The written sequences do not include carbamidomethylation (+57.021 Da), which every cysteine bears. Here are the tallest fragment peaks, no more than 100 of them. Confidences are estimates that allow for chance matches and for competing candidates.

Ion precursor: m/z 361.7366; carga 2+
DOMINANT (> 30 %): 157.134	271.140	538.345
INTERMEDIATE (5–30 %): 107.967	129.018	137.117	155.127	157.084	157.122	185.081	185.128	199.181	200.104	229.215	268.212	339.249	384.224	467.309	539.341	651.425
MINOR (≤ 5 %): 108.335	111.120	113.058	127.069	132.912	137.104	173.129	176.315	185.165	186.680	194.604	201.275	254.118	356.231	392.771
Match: ALAQALK(+8.01) (moderate, 70%) / ALAQAIK(+8.01) (very weak, 30%)
Observed mass: 721.459 Da
Annotated peaks for the leading candidate: 155.127 y1 | 268.212 y2 | 339.249 y3 | 467.309 y4 | 538.345 y5 | 651.425 y6 | 185.128 b2 | 384.224 b4 | 137.117 y1-18 | 157.134 a2 | 356.231 a4 | 200.104 internal AQ | 271.140 internal AQA

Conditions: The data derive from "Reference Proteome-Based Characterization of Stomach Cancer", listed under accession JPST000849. Sampled organism(s): Homo sapiens. Recorded for this sample: strain: SNU-5; material: cells; health: stomach cancer; fraction: fraction 7. Proteolysis was carried out with trypsin. Spectra were recorded on Q Exactive using HCD fragmentation.